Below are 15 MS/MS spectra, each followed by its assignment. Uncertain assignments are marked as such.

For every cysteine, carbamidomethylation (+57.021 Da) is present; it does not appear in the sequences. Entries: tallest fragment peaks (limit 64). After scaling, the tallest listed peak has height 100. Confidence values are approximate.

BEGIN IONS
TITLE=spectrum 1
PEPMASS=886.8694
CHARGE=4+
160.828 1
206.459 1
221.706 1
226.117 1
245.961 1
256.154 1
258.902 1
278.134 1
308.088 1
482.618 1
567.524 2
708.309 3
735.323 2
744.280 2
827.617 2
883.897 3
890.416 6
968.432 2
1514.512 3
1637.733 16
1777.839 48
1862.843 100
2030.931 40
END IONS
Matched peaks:
mz,ion
708.31,y6
735.32,y13^2+
1637.73,y15 +PA
1862.84,y18 +PGA
2030.93,y20 +PA
1514.51,b13
226.12,internal-APG
Shortlist:
- GNCFCYGHASECAPAPGAPAHAEGMVHGACICK - 60%

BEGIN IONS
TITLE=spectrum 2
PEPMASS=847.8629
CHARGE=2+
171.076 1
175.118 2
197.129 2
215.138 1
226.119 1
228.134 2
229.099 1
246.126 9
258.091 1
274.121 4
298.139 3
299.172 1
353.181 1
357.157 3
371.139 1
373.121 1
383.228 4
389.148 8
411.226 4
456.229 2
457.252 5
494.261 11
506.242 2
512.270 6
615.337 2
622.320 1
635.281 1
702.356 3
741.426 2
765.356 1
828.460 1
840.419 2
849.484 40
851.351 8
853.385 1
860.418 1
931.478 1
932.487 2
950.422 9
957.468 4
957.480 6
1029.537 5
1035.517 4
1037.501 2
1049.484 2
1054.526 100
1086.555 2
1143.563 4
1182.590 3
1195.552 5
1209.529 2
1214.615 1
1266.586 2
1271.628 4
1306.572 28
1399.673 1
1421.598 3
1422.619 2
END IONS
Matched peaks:
mz,ion
506.24,y4
635.28,y5 +E
851.35,y7 +SE
950.42,y8 +V
1049.48,y9 +V
1209.53,y10 +C
1306.57,y11 +P
1421.60,y12 +D
274.12,b2 +CL
389.15,b3 +D
371.14,b3-H2O
246.13,a2
357.16,internal-PCV
456.23,internal-PCVV
Shortlist:
- CLDPCVVSEENMNK - 99%
Molecular formula: C67H111N19O26S3; Precursor mass error: +0.2 ppm; Share of listed intensity explained: 25%; Species: Homo sapiens

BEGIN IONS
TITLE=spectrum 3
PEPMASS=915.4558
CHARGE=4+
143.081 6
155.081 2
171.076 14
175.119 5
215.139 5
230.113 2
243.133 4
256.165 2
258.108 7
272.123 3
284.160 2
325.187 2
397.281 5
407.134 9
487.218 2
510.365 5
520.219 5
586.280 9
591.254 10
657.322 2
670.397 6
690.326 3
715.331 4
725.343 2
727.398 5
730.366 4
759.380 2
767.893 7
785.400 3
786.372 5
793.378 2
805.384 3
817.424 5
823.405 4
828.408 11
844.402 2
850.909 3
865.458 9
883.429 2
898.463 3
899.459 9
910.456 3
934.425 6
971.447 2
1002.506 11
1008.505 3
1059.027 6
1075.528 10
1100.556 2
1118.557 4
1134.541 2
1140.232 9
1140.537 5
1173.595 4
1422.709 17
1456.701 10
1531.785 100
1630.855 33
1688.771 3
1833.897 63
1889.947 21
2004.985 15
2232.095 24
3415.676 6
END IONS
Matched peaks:
mz,ion
175.12,y1 +R
727.40,y5
1531.79,y13
1630.86,y14 +V
865.46,y15^2+ +V
1889.95,y16 +C
1002.51,y17^2+ +N
2232.10,y19 +DL
243.13,b2 +IE
828.41,b8
215.14,a2
155.08,internal-PG
230.11,internal-QT
258.11,internal-AEG
272.12,internal-PSS
586.28,internal-PSSSQV
Shortlist:
- IEPSSSQVAEGQTLDLNCVVPGQSHAQVTWHKR - 90%
Molecular formula: C156H248N48O52S; Precursor mass error: -0.5 ppm; Share of listed intensity explained: 45%; Species: Homo sapiens

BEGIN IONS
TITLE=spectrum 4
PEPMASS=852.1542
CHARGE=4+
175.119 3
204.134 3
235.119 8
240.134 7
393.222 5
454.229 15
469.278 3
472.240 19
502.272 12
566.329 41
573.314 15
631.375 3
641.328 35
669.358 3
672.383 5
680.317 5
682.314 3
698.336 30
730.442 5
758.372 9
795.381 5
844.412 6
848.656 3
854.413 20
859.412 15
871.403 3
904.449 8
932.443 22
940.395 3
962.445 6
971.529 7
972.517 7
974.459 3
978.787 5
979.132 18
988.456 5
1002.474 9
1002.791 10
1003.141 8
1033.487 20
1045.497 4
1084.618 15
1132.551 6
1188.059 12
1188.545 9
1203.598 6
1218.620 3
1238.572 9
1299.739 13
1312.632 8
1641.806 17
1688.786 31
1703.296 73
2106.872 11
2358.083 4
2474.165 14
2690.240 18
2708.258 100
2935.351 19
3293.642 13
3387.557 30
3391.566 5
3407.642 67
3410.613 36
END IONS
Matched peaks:
mz,ion
469.28,y4
566.33,y5 +P
971.53,y8 +NYK
1084.62,y9 +L
1299.74,y11 +SK
1188.06,y20^2+
2474.17,y21 +V
2708.26,y23 +PH
978.79,y25^3+ +PE
1002.47,y26^3+ +A
472.24,b4
698.34,b6 +PE
795.38,b7 +P
932.44,b8 +H
2106.87,b18
2358.08,y20-NH3
2690.24,y23-H2O
454.23,b4-H2O
680.32,b6-H2O
904.45,a8
1703.30,parent^2+
Shortlist:
- [Acetyl]-TEKAPEPHVEEDDDDELDSKLNYKPPPQK - 90%
Molecular formula: C147H225N37O56; Precursor mass error: -0.6 ppm; Share of listed intensity explained: 46%; Species: Homo sapiens

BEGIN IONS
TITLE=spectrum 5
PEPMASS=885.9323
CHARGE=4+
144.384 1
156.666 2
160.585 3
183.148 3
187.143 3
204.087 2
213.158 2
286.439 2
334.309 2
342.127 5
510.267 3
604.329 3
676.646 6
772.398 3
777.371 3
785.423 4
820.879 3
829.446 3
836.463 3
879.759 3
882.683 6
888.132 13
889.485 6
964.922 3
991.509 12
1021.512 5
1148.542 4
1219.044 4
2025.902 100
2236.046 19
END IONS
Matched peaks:
mz,ion
510.27,y4
964.92,y16^2+
2025.90,y17 +P
2236.05,y19 +PL
991.51,b8
187.14,a2
342.13,internal-PDE
Shortlist:
- TLQKLDEYLNSPLPDEIDENSMEDIKFSTR - 60%

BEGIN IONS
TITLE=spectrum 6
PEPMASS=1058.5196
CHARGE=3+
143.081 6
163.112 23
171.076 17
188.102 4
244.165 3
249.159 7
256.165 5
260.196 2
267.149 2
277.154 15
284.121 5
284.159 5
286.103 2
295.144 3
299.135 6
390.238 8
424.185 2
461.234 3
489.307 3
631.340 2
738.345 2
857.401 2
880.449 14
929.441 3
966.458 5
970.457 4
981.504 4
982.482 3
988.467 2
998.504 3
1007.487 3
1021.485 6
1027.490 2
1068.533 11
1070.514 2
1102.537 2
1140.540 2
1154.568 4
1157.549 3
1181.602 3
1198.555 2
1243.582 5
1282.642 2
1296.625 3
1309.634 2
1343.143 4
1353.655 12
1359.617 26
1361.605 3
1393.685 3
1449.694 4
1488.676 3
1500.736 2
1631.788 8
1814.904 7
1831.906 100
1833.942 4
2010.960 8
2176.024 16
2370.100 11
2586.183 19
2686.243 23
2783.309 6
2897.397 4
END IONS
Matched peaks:
mz,ion
461.23,y4
631.34,y6 +AV
1102.54,y11
1359.62,y13 +PC
1488.68,y14 +E
2176.02,y20
2370.10,y22 +GH
2586.18,y24 +TD
2897.40,y27 +IVV
277.15,b2 +YL
390.24,b3 +I
489.31,b4 +V
857.40,y8-H2O
249.16,a2
Shortlist:
- YLIVVTDGHPLEGYKEPCGGLEDAVNEAK - 90%
Molecular formula: C140H217N35O47S; Precursor mass error: -0.5 ppm; Share of listed intensity explained: 26%; Species: Homo sapiens

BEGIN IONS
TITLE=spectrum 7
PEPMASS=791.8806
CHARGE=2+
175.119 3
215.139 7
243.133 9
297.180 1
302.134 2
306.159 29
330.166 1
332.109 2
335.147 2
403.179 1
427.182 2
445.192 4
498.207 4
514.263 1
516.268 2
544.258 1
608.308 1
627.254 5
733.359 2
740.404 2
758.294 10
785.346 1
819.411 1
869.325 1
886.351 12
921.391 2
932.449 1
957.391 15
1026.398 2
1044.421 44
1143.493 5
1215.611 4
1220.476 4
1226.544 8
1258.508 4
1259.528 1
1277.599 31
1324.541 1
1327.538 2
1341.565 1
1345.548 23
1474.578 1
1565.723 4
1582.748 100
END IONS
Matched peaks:
mz,ion
175.12,y1 +R
306.16,y2 +M
819.41,y6
1226.54,y9 +YED
1341.57,y10 +D
1277.60,b10
403.18,y3-H2O
1324.54,y10-NH3
1582.75,parent
514.26,internal-EDLR
Shortlist:
- LKDYEDLREDMR - 90%
Molecular formula: C66H107N19O24S; Precursor mass error: +0.6 ppm; Share of listed intensity explained: 49%; Species: Homo sapiens

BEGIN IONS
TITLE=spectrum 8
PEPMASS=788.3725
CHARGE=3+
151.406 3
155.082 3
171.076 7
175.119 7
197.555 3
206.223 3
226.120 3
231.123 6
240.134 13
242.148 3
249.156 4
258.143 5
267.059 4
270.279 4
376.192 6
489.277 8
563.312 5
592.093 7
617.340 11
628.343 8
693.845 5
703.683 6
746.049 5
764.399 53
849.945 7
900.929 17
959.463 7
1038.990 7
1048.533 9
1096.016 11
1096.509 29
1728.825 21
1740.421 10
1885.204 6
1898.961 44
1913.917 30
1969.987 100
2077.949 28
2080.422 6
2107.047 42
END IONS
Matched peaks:
mz,ion
175.12,y1 +R
376.19,y3 +NS
489.28,y4 +I
617.34,y5 +Q
764.40,y6 +F
1728.83,y15
1913.92,y17 +NA
1038.99,y18^2+ +Y
1096.02,y19^2+ +N
155.08,b2-H2O
Shortlist:
- ATNYNAGDRSTDYGIFQINSR - 90%
Molecular formula: C100H151N31O36; Precursor mass error: +0.8 ppm; Share of listed intensity explained: 28%; Species: Homo sapiens

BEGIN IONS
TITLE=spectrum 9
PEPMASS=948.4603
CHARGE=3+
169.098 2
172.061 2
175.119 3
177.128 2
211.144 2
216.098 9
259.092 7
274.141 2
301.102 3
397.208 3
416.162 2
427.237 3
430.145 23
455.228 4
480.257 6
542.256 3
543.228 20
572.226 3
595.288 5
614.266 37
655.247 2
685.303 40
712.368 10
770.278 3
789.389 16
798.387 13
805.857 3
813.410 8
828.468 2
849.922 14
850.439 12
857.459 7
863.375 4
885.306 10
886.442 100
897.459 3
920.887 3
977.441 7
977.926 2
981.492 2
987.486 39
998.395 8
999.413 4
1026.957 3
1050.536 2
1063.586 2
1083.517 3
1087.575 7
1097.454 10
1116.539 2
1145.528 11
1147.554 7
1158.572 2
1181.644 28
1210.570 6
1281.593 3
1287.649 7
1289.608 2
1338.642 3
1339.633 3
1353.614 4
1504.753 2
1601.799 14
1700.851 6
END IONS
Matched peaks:
mz,ion
175.12,y1 +R
480.26,y4 +AFS
595.29,y5 +D
789.39,y7 +PP
886.44,y8 +P
987.49,y9 +T
1504.75,y14
1601.80,y15 +P
849.92,y16^2+ +P
977.44,b9
1145.53,b11 +PA
1339.63,b13 +PP
416.16,b4-H2O
397.21,internal-PIAD
455.23,internal-PPPY
Shortlist:
- NMTSPIADFPAPPPYSAVTPPPDAFSR - 90%
Molecular formula: C130H191N31O39S; Precursor mass error: -1.6 ppm; Share of listed intensity explained: 39%; Species: Homo sapiens

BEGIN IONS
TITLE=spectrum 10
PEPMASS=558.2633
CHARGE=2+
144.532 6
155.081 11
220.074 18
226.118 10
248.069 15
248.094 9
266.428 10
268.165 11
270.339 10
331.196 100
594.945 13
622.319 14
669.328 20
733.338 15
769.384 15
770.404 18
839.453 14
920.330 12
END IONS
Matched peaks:
mz,ion
331.20,y3 +PSK
622.32,y6 +YGA
769.38,y7 +F
248.07,b2 +CS
220.07,a2
226.12,internal-GAP
Shortlist:
- CSVFYGAPSK - 90%
Molecular formula: C50H74N12O15S; Precursor mass error: +0.3 ppm; Share of listed intensity explained: 54%

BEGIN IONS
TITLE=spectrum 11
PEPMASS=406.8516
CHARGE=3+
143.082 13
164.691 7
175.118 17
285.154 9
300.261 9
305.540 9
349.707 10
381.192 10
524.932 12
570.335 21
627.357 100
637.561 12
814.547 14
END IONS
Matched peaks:
mz,ion
175.12,y1 +R
143.08,b2 +AA
285.15,b4 +AA
Shortlist:
- AAAAAEEGM[Oxidation]EPR - 90%
Molecular formula: C48H79N15O20S; Precursor mass error: -1.4 ppm; Share of listed intensity explained: 16%; Species: Homo sapiens

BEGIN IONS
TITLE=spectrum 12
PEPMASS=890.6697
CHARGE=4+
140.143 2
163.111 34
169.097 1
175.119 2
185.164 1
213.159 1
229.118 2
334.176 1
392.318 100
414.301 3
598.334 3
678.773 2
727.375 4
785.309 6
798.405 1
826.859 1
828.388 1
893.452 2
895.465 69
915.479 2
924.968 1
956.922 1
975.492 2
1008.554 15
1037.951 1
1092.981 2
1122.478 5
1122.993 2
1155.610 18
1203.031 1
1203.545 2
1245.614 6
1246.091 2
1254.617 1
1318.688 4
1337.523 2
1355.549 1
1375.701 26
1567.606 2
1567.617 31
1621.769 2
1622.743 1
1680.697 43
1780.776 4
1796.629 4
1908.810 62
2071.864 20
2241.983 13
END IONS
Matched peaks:
mz,ion
175.12,y1 +R
598.33,y4 +FLY
727.38,y5 +E
798.41,y6 +A
895.47,y7 +P
1008.55,y8 +L
1155.61,y9 +F
1318.69,y10 +Y
1375.70,y11 +G
1355.55,b12
1567.62,b14 +PD
1680.70,b15 +I
1908.81,b17 +VE
2071.86,b18 +Y
1092.98,b19^2+ +L
2241.98,b20 +G
1203.03,b21^2+ +Y
1337.52,b12-H2O
169.10,internal-PA
185.16,internal-IV-CO
213.16,internal-IV
229.12,internal-DI
334.18,internal-YLG
Shortlist:
- HGEGGHYHYDTTPDIVEYLGYFLPAEFLYR - 90%
Molecular formula: C168H227N39O48; Precursor mass error: -0.7 ppm; Share of listed intensity explained: 63%; Species: Homo sapiens

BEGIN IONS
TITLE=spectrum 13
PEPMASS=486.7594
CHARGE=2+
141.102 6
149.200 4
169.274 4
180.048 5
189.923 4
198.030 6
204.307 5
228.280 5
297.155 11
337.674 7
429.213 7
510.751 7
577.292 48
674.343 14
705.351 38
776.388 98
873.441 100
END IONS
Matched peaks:
mz,ion
577.29,y5
705.35,y6 +Q
776.39,y7 +A
873.44,y8 +P
297.16,internal-PAQ
Shortlist:
- VPAQSESVR - 99%
Molecular formula: C40H69N13O15; Precursor mass error: +0.7 ppm; Share of listed intensity explained: 80%; Species: Homo sapiens

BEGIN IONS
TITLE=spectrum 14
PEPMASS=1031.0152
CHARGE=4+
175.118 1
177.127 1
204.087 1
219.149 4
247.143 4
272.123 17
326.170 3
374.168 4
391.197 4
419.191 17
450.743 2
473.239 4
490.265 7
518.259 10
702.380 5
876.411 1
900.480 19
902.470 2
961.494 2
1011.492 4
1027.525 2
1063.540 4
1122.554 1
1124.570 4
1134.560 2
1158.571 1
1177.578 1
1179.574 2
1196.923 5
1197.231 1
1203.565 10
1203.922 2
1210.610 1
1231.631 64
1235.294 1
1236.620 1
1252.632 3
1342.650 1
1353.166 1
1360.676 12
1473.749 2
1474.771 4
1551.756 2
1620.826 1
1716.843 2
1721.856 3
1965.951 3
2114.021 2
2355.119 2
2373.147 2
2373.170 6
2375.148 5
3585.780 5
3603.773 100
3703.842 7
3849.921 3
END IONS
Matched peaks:
mz,ion
175.12,y1 +R
702.38,y6
900.48,y8 +PT
450.74,y8^2+
1063.54,y9 +Y
1231.63,y11 +PA
1360.68,y12 +E
1473.75,y13 +L
1620.83,y14 +F
1721.86,y15 +T
961.49,y17^2+ +SI
3603.77,y32
3849.92,y34 +FV
272.12,b3 +GDV
419.19,b4 +F
518.26,b5 +V
1342.65,y12-H2O
3585.78,y32-H2O
391.20,a4
490.27,a5
219.15,internal-VF-CO
247.14,internal-VF
Shortlist:
- GDVFVPMESRPDVVLQGNQMSITFLEPAYPTPGHVHR - 90%
Molecular formula: C184H282N50O54S2; Precursor mass error: +0.4 ppm; Share of listed intensity explained: 75%; Species: Homo sapiens

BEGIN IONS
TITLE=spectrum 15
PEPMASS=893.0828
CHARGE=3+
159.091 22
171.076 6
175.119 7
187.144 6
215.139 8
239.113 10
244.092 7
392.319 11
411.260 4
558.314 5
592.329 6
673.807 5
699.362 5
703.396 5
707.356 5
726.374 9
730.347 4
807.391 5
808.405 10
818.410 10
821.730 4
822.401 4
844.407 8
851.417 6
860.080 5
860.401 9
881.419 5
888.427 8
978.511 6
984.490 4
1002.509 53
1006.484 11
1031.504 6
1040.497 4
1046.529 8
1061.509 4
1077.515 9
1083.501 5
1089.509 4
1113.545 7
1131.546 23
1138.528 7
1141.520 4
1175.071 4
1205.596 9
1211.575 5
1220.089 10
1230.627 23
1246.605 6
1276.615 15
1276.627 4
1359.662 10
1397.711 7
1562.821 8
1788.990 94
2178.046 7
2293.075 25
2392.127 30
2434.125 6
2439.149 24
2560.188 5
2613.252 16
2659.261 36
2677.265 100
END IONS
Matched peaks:
mz,ion
592.33,y5
707.36,y6 +D
808.41,y7 +T
1141.52,y10 +AM[Oxidation]D
2434.13,y22
244.09,b2 +DQ
807.39,b7
1006.48,b9 +QA
1077.52,b10 +A
1205.60,b11 +Q
1276.63,b12 +A
1359.66,b13-CH4SO
Shortlist:
- DQLEAHIQAAQAM[Oxidation]LAM[Oxidation]DTDETSKK - 90%
Molecular formula: C109H181N31O43S2; Precursor mass error: -3.9 ppm; Share of listed intensity explained: 11%; Species: Homo sapiens

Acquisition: Sample organism: Homo sapiens. Enzymatic digestion was performed using trypsin. Instrument of acquisition: Q Exactive.